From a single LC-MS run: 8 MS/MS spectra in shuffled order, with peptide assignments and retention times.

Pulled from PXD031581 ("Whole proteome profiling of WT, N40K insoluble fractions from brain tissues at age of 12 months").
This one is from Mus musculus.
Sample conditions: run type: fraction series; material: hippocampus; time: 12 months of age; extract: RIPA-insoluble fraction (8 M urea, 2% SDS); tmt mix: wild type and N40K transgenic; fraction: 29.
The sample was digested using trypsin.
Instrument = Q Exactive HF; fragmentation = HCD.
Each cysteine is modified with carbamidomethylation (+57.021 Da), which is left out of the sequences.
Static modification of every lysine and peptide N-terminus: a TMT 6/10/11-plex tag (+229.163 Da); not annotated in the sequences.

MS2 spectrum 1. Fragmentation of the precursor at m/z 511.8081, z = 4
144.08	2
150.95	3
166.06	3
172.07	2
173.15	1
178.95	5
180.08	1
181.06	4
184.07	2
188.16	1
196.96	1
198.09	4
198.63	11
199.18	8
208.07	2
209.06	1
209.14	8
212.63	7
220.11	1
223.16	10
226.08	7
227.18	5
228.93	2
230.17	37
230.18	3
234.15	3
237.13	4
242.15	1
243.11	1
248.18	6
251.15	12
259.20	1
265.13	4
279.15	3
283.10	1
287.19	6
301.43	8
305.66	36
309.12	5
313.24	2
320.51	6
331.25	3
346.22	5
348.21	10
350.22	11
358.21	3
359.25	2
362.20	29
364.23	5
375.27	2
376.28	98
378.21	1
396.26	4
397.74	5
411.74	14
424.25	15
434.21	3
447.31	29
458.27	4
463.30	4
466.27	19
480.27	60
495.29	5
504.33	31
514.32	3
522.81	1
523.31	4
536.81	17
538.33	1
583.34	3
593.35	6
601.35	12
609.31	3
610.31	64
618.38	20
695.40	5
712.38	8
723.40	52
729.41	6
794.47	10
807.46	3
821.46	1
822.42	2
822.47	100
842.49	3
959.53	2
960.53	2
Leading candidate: GHADIVHLLLQNGAK
Confidence: firm, 99%
Labelled peaks: 822.47 = b6 | 376.28 = y1 | 610.31 = b4 | 480.27 = b7 2+ | 723.40 = b5 | 230.17 = intact tag | 305.66 = b4 2+ | 504.33 = y3 | 447.31 = y2 | 362.20 = b5 2+ | 618.38 = y4 | 536.81 = b8 2+ | 424.25 = b2 | 411.74 = b6 2+ | 601.35 = y4-NH3 | 251.15 = int(HL) | 350.22 = int(IVH) | 794.47 = a6 | 223.16 = int(HL-CO) | 209.14 = int(VH-CO) | 199.18 = int(LL-CO) | 212.63 = b2 2+ | 729.41 = y5-NH3 | 593.35 = b9 2+ | 320.51 = b7 3+ | 287.19 = b1 | 495.29 = b3 | 695.40 = a5 | 227.18 = int(LL) | 364.23 = int(HLL) | 396.26 = a2 | 463.30 = int(IVHL) | 237.13 = int(VH) | 842.49 = y6-NH3 | 358.21 = b8 3+ | 960.53 = b7 isotope | 359.25 = y1-NH3 | 959.53 = b7 | 144.08 = int(NG-CO) | 172.07 = int(NG) | 242.15 = int(LQ) | 243.11 = int(QN) | 259.20 = a1
RT: 84.0 min

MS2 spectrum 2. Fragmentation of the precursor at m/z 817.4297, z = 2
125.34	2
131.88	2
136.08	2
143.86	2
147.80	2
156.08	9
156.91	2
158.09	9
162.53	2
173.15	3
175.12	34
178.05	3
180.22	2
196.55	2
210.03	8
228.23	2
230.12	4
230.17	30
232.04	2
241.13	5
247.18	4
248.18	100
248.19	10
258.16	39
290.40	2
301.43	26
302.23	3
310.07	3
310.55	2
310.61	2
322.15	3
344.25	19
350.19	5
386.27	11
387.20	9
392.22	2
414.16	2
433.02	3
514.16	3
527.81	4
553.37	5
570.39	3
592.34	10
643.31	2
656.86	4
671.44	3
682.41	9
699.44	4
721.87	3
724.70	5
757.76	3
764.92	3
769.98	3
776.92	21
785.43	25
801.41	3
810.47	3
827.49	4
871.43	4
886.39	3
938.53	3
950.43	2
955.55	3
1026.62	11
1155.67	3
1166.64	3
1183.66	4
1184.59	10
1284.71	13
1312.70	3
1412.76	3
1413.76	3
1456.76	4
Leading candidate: RALEQQVEEM(ox)R
Confidence: firm, 99%
Labelled peaks: 258.16 = y2-CH4SO | 175.12 = y1 | 230.17 = intact tag | 785.43 = parent-CH4SO 2+ | 1284.71 = a9 | 386.27 = b1 | 592.34 = b8 2+ | 1184.59 = y10-CH4SO | 158.09 = y1-NH3 | 387.20 = y3-CH4SO | 682.41 = b4-NH3 | 553.37 = b3-NH3 | 699.44 = b4 | 827.49 = b5 | 871.43 = y7-CH4SO | 1183.66 = b8 | 527.81 = b7 2+ | 656.86 = b9 2+ | 1166.64 = b8-NH3 | 721.87 = b10-NH3 2+ | 810.47 = b5-NH3 | 955.55 = b6 | 322.15 = y2 | 1312.70 = b9 | 1155.67 = a8 | 671.44 = a4 | 938.53 = b6-NH3 | 570.39 = b3
RT: 26.3 min

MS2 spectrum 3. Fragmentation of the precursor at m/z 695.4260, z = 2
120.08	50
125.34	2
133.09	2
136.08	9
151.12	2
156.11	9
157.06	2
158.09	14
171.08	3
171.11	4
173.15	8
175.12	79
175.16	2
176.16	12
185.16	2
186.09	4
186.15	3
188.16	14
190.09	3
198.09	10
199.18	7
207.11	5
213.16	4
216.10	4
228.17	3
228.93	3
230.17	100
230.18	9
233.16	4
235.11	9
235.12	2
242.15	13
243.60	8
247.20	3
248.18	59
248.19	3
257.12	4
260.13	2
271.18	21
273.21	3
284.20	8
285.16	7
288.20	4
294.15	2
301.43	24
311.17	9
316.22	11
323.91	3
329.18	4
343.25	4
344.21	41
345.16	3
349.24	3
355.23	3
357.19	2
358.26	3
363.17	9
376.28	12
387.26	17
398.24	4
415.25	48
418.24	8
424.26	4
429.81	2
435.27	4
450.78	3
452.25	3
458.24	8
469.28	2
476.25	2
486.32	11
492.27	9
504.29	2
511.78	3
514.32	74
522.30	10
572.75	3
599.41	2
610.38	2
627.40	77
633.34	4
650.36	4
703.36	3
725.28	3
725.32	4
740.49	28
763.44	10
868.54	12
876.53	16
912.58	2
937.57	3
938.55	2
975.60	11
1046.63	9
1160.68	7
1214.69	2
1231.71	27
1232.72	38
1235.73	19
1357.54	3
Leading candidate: NAVIIQSFIR
Confidence: firm, 99%
Labelled peaks: 230.17 = intact tag | 175.12 = y1 | 627.40 = b4 | 514.32 = b3 | 120.08 = F immonium | 415.25 = b2 | 344.21 = b1 | 740.49 = b5 | 271.18 = y2-NH3 | 387.26 = a2 | 876.53 = y7 | 158.09 = y1-NH3 | 242.15 = int(IQ) | 868.54 = b6 | 316.22 = a1 | 975.60 = y8 | 486.32 = a3 | 522.30 = y4 | 763.44 = y6 | 198.09 = int(QS-H2O) | 235.11 = int(SF) | 1046.63 = y9 | 311.17 = int(IQS-H2O) | 363.17 = int(QSF) | 418.24 = y3-NH3 | 284.20 = int(AVI) | 207.11 = int(SF-CO) | 633.34 = y5-NH3 | 650.36 = y5 | 216.10 = int(QS) | 288.20 = y2 | 435.27 = y3 | 213.16 = int(VI) | 171.11 = int(AV) | 329.18 = int(IQS) | 355.23 = int(IIQ) | 345.16 = int(QSF-H2O) | 937.57 = b7-H2O | 599.41 = a4 | 504.29 = y4-H2O | 938.55 = b7-NH3 | 610.38 = b4-NH3 | 185.16 = int(VI-CO) | 476.25 = int(IQSF)
RT: 86.5 min

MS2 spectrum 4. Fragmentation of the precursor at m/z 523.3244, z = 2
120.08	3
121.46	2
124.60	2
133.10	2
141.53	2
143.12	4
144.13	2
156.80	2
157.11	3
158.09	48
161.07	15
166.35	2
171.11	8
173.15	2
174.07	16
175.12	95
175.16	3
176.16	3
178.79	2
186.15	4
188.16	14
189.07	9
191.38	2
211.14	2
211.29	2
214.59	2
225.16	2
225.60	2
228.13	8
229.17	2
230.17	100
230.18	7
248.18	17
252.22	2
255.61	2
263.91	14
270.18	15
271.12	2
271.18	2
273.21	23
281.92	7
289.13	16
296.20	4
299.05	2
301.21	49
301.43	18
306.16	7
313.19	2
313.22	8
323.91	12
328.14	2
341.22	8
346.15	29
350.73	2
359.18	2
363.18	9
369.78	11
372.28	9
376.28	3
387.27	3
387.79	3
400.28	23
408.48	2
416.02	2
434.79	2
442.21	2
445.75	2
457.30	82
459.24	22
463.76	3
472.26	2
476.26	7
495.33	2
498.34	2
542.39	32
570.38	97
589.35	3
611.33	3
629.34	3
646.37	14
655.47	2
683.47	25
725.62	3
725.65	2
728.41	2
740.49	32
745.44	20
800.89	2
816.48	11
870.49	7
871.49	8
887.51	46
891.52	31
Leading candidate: AVGLLGMR
Confidence: firm, 99%
Labelled peaks: 230.17 = intact tag | 570.38 = b4 | 175.12 = y1 | 457.30 = b3 | 301.21 = b1 | 158.09 = y1-NH3 | 740.49 = b6 | 542.39 = a4 | 346.15 = y3-NH3 | 683.47 = b5 | 400.28 = b2 | 273.21 = a1 | 459.24 = y4-NH3 | 745.44 = y7 | 289.13 = y2-NH3 | 161.07 = int(GM-CO) | 270.18 = int(VGL) | 646.37 = y6 | 363.18 = y3 | 372.28 = a2 | 189.07 = int(GM) | 341.22 = int(GLLG) | 171.11 = int(GL) | 476.26 = y4 | 306.16 = y2 | 143.12 = int(GL-CO) | 589.35 = y5 | 629.34 = y6-NH3 | 157.11 = y1-H2O | 655.47 = a5 | 728.41 = y7-NH3
RT: 55.2 min

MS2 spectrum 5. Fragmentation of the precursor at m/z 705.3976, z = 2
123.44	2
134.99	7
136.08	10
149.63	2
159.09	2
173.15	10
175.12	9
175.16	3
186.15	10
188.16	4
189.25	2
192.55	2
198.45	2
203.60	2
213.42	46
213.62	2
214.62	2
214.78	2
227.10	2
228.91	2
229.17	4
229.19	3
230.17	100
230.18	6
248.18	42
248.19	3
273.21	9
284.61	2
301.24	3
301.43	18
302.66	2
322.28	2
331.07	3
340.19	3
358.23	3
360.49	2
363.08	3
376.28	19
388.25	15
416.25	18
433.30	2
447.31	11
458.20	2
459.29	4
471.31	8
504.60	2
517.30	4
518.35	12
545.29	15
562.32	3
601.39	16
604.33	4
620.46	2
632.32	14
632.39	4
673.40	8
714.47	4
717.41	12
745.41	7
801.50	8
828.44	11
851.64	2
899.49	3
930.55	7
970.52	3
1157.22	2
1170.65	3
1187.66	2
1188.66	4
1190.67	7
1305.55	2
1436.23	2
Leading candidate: WESLM(ox)AAK
Confidence: firm, 99%
Labelled peaks: 230.17 = intact tag | 376.28 = y1 | 416.25 = b1 | 601.39 = y4-CH4SO | 545.29 = b2 | 388.25 = a1 | 632.32 = b3 | 518.35 = y3 | 717.41 = a4 | 828.44 = b5-CH4SO | 447.31 = y2 | 673.40 = parent-CH4SO 2+ | 801.50 = y6-CH4SO | 745.41 = b4 | 930.55 = y7-CH4SO | 714.47 = y5-CH4SO | 604.33 = a3 | 517.30 = a2 | 899.49 = b6-CH4SO | 970.52 = b7-CH4SO | 159.09 = W immonium
RT: 57.1 min

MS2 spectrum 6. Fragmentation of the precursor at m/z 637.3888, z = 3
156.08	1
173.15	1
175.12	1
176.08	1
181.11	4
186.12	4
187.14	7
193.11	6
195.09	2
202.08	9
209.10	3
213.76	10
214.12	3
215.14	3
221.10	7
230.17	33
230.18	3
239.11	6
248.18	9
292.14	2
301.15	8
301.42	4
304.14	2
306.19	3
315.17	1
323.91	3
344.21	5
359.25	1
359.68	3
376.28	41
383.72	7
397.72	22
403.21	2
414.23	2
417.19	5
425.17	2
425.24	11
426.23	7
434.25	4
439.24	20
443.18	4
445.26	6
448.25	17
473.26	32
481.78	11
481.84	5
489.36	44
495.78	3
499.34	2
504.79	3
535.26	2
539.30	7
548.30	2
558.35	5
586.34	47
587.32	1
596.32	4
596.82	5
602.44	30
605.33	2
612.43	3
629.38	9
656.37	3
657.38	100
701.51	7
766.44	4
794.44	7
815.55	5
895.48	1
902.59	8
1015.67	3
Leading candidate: NELAHTLSNVILK
Confidence: firm, 99%
Labelled peaks: 657.38 = b4 | 586.34 = b3 | 489.36 = y2 | 376.28 = y1 | 230.17 = intact tag | 473.26 = b2 | 602.44 = y3 | 397.72 = b5 2+ | 439.24 = b6-H2O 2+ | 448.25 = b6 2+ | 202.08 = int(SN) | 629.38 = a4 | 902.59 = y6 | 301.15 = int(SNV) | 221.10 = int(HT-H2O) | 794.44 = b5 | 539.30 = b8-H2O 2+ | 701.51 = y4 | 187.14 = int(TL-CO) | 445.26 = a2 | 239.11 = int(HT) | 344.21 = b1 | 815.55 = y5 | 558.35 = a3 | 596.82 = b9-H2O 2+ isotope | 596.32 = b9-H2O 2+ | 181.11 = int(AH-CO) | 766.44 = a5 | 186.12 = int(NV-CO) | 209.10 = int(AH) | 215.14 = int(TL) | 214.12 = int(NV) | 1015.67 = y7 | 495.78 = b7-H2O 2+ | 504.79 = b7 2+ | 548.30 = b8 2+ | 414.23 = int(LSNV) | 605.33 = b9 2+ | 895.48 = b6 | 315.17 = int(LSN) | 359.25 = y1-NH3
RT: 87.7 min

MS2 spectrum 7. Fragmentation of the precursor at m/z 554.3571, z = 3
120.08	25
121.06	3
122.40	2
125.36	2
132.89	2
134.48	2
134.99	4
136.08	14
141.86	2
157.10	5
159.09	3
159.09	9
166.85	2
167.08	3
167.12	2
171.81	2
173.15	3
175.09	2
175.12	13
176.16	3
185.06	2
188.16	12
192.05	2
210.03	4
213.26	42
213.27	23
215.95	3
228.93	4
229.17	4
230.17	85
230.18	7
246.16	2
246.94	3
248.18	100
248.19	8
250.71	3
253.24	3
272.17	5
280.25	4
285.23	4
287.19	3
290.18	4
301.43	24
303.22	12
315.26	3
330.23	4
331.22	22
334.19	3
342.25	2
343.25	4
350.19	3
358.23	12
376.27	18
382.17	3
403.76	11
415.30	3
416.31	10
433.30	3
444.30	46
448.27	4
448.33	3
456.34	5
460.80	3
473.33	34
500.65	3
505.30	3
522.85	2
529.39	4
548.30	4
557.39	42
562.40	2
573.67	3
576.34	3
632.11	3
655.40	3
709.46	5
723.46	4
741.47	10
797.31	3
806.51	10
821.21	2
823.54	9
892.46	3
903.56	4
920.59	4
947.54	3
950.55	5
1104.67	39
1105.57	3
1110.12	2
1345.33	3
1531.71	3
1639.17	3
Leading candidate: TLIPSPPPRPK
Confidence: firm, 99%
Labelled peaks: 230.17 = intact tag | 444.30 = b2 | 557.39 = b3 | 1104.67 = y8 | 473.33 = y2 | 331.22 = b1 | 376.27 = y1 | 303.22 = a1 | 403.76 = y5-NH3 2+ | 741.47 = b5 | 416.31 = a2 | 806.51 = y5-NH3 | 823.54 = y5 | 709.46 = y4-NH3 | 529.39 = a3 | 723.46 = b5-H2O | 903.56 = y6-NH3 | 448.27 = int(PPPR) | 920.59 = y6 | 460.80 = y6 2+
RT: 48.5 min

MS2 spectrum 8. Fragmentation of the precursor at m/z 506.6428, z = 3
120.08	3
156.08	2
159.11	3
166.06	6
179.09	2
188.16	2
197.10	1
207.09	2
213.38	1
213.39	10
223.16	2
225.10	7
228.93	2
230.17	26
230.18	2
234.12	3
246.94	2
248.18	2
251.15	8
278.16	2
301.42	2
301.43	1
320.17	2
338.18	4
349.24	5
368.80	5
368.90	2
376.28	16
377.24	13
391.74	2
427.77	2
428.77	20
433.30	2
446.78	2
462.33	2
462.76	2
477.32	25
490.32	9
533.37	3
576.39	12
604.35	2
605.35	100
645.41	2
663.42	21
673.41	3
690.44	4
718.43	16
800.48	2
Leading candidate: FLDIHSVTK
Confidence: firm, 99%
Labelled peaks: 605.35 = b3 | 230.17 = intact tag | 477.32 = y2 | 663.42 = y4 | 376.28 = y1 | 718.43 = b4 | 377.24 = b1 | 576.39 = y3 | 490.32 = b2 | 251.15 = int(IH) | 225.10 = int(HS) | 349.24 = a1 | 690.44 = a4 | 338.18 = int(IHS) | 120.08 = F immonium | 462.76 = b6-H2O 2+ | 800.48 = y5 | 207.09 = int(HS-H2O) | 320.17 = int(IHS-H2O) | 223.16 = int(IH-CO) | 645.41 = y4-H2O | 391.74 = y5-H2O 2+ | 462.33 = a2 | 197.10 = int(HS-CO)
RT: 67.5 min